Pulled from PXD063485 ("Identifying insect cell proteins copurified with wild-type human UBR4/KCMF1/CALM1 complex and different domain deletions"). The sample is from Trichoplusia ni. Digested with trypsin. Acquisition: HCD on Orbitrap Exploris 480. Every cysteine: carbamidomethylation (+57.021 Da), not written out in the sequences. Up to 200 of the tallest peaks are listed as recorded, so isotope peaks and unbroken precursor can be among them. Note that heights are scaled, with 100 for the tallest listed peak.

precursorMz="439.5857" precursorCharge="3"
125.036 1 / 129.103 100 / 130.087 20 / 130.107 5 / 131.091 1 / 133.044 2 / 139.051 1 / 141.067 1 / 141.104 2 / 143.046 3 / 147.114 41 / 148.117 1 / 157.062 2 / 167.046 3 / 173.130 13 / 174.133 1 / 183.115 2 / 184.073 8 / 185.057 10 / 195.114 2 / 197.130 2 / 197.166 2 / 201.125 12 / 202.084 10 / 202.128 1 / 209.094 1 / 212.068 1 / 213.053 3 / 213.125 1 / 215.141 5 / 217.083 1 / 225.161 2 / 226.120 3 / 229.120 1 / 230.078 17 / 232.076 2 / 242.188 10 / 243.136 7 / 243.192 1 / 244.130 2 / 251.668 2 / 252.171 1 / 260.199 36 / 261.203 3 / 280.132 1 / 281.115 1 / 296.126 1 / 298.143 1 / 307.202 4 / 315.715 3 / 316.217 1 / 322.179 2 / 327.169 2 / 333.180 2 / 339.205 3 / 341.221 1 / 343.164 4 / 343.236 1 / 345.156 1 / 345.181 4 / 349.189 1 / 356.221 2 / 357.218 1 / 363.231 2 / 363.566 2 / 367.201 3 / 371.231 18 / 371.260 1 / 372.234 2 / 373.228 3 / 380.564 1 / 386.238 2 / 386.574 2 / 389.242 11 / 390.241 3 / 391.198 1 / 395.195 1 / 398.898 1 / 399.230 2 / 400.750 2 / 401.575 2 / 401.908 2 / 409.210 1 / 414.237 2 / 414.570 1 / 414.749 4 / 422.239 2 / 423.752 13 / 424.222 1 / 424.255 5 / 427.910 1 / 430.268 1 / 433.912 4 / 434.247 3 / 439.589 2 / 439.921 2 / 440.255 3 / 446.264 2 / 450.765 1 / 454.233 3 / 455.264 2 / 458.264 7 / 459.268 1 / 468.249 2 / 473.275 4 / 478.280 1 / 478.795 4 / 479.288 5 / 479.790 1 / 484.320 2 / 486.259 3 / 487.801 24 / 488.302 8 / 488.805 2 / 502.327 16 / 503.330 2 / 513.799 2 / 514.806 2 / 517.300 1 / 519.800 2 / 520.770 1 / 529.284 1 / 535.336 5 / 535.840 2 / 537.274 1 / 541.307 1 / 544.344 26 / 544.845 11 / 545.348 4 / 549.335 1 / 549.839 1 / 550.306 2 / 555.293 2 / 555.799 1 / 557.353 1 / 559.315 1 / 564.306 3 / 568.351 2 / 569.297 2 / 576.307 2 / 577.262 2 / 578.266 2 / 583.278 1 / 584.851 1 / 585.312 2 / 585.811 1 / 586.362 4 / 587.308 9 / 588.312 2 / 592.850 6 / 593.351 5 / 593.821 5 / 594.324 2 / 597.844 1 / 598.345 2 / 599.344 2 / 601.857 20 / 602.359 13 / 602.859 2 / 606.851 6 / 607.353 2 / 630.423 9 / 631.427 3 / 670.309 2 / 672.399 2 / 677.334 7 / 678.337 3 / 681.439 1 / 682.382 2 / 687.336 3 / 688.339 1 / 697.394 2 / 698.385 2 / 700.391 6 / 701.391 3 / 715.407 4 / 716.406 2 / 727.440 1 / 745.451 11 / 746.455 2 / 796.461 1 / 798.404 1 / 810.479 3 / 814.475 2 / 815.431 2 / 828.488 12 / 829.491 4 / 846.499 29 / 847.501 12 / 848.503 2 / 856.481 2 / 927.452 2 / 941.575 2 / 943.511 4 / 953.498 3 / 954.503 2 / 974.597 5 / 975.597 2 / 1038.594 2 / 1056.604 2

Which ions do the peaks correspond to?
147.11,y_1
260.20,y_2
389.24,y_3
502.33,y_4
251.67,y_4(2+)
630.42,y_5
315.72,y_5(2+)
745.45,y_6
373.23,y_6(2+)
846.50,y_7
423.75,y_7(2+)
974.60,y_8
487.80,y_8(2+)
544.34,y_9(2+)
363.23,y_9(3+)
601.86,y_10(2+)
401.58,y_10(3+)
230.08,b_2
343.16,b_3
687.34,b_6
815.43,b_7
529.28,b_9(2+)
129.10,y_1-18
130.09,y_1-17
242.19,y_2-18
371.23,y_3-18
484.32,y_4-18
307.20,y_5-17(2+)
727.44,y_6-18
828.49,y_7-18
414.75,y_7-18(2+)
478.80,y_8-18(2+)
479.29,y_8-17(2+)
535.34,y_9-18(2+)
592.85,y_10-18(2+)
212.07,b_2-18
213.05,b_2-17
454.23,b_4-17
670.31,b_6-17
798.40,b_7-17
520.77,b_9-17(2+)
202.08,a_2
433.91,parent-17(3+)
439.59,parent(3+)
201.13,internal-DL-28
215.14,internal-IE-28
217.08,internal-TD
229.12,internal-DL
243.14,internal-IE
244.13,internal-DK
327.17,internal-KTD-18
343.24,internal-LKT
345.18,internal-KTD
356.22,internal-IEI
357.22,internal-DLK
458.26,internal-DLKT
473.28,internal-KTDK
486.26,internal-DKIE
130.11,y_1-18 iso1
131.09,y_1-17 iso1
148.12,y_1 iso1
202.13,internal-DL-28 iso1
243.19,y_2-18 iso1
252.17,y_4(2+) iso1
261.20,y_2 iso1
316.22,y_5(2+) iso1
363.57,y_9(3+) iso1
372.23,y_3-18 iso1
390.24,y_3 iso1
401.91,y_10(3+) iso1
424.26,y_7(2+) iso1
434.25,parent-17(3+) iso1
439.92,parent(3+) iso1
459.27,internal-DLKT iso1
479.79,y_8-17(2+) iso1
488.30,y_8(2+) iso1
488.81,y_8(2+) iso2
503.33,y_4 iso1
535.84,y_9-18(2+) iso1
544.85,y_9(2+) iso1
545.35,y_9(2+) iso2
593.35,y_10-18(2+) iso1
602.36,y_10(2+) iso1
602.86,y_10(2+) iso2
631.43,y_5 iso1
688.34,b_6 iso1
746.46,y_6 iso1
829.49,y_7-18 iso1
847.50,y_7 iso1
848.50,y_7 iso2
975.60,y_8 iso1

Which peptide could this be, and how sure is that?
NDLKTDKIEIK (confidence 99%)